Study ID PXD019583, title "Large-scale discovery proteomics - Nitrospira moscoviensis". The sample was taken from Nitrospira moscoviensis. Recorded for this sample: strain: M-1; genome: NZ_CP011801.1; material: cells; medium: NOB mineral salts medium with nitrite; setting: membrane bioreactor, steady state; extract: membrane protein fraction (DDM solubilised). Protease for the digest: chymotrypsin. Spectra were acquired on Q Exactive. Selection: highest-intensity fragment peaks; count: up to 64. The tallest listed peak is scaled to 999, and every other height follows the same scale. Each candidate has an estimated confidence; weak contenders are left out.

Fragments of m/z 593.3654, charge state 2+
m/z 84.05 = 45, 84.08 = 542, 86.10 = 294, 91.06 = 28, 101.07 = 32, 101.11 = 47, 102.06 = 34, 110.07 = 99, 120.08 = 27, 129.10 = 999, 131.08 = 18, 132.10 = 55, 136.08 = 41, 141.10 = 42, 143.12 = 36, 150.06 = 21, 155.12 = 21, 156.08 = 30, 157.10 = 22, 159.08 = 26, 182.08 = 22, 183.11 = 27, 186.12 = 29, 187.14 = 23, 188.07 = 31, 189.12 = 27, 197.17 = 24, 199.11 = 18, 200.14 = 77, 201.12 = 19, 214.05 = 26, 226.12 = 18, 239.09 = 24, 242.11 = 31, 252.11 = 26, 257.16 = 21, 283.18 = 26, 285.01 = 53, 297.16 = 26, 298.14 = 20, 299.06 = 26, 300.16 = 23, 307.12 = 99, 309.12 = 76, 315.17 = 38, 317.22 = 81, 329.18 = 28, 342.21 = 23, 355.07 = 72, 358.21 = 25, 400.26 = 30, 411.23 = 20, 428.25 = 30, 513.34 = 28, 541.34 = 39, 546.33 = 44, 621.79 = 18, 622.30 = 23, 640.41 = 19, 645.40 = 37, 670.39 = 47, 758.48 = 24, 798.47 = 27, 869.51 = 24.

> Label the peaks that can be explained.
y1 +L: 132.10
y2 +G: 189.12
y3 +K: 317.22
y6 +TGA: 546.33
y7 +V: 645.40
y8 +I: 758.48
b2 +KA: 200.14
b3 +D: 315.17
b4 +L: 428.25
b5 +I: 541.34
b6 +V: 640.41
b8 +TG: 798.47
b9 +A: 869.51
b2-NH3: 183.11
b3-H2O: 297.16
b3-NH3: 298.14
a1: 101.11
a4: 400.26
a5: 513.34
int GAK: 257.16
int ADL: 300.16
int VTGA: 329.18
int DLI: 342.21
int TGAK: 358.21
immonium K-NH3: 84.08
immonium L/I: 86.10

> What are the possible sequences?
1. KADLIVTGAKGL: secure

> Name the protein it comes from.
Putative Universal stress protein UspA (NITMOv2_3819, A0A0K2GH77), residues 247 to 258.

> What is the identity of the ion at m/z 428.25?
Assignment for m/z 428.25: b4, i.e. the first 4 residues (KADL), charge 1+.

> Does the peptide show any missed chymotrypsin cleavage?
Missed cleavage count: 1; located after L4.

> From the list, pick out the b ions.
b2, b3, b4, b5, b6, b8 and b9.